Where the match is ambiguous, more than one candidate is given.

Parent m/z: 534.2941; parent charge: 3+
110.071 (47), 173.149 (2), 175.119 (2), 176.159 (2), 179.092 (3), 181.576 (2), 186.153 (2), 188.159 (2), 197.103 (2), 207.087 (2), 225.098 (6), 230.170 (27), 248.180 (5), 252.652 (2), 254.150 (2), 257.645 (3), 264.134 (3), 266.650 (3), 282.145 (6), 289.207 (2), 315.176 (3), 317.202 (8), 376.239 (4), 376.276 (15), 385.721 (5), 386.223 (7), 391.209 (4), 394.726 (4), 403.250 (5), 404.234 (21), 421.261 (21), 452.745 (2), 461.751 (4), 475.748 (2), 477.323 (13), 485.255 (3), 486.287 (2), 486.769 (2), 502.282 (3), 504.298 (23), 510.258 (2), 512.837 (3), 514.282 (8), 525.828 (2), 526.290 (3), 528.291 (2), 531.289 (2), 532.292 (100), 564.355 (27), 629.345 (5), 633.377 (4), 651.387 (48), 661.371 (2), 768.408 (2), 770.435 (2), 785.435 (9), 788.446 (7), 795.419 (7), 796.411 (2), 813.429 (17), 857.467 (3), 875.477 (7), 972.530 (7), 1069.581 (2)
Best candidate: (+229.16)-SSQPPSHSSTK(+229.16) [very strong]
Formula: C62[13C]8H115N17[15N]2O23; Precursor error: -1.1 ppm; Intensity explained: 84%; Bond coverage: 10 of 10; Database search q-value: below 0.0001; Protein's organism: Mus musculus; Observed mass: 1599.860 Da; Residues whose order the peaks leave open: none
Ions assigned: [(110.071, "imm H"), (197.103, "int SH-CO"), (207.087, "int SH-H2O"), (225.098, "int SH"), (230.170, "tag ion"), (264.134, "int PPS-H2O"), (282.145, "int PPS"), (289.207, "a_1"), (317.202, "b_1"), (376.239, "a_2"), (376.276, "y_1"), (385.721, "y_5-H2O++"), (386.223, "b_2-H2O"), (394.726, "y_5++"), (404.234, "b_2"), (475.748, "b_7++"), (477.323, "y_2"), (486.769, "y_7++"), (504.298, "a_3"), (510.258, "b_8-H2O++"), (514.282, "b_3-H2O"), (526.290, "y_8-H2O++"), (528.291, "precursor-H2O+++"), (532.292, "b_3"), (564.355, "y_3"), (629.345, "b_4"), (633.377, "y_4-H2O"), (651.387, "y_4"), (770.435, "y_5-H2O"), (785.435, "a_6"), (788.446, "y_5"), (795.419, "b_6-H2O"), (813.429, "b_6"), (857.467, "y_6-H2O"), (875.477, "y_6"), (972.530, "y_7"), (1069.581, "y_8")]

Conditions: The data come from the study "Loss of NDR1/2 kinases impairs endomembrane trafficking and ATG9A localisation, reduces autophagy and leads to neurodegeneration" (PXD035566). In terms of species, the sample is from Mus musculus. The study asks how loss of the kinases NDR1 and NDR2 in neurons affects brain proteostasis, endocytosis and autophagy. Hippocampi from five neuron-specific Ndr1/2 double knockout mice and five control littermates at postnatal day 20 were TMT 10-plex labelled and analysed for total proteome and phosphoproteome. Only two runs are deposited: one high-pH fraction of the total proteome acquired with two fragmentation methods. Experimental condition: strain: C57BL/6J background; material: hippocampus; time: postnatal day 20; extract: total proteome (phospho-enrichment flow-through), high-pH reversed-phase fraction; tmt mix: 5 control and 5 Ndr1/2 double knockout hippocampi; fraction: high-pH fraction 4. The enzyme used for digestion was trypsin. Recorded with HCD fragmentation (instrument: Orbitrap Eclipse).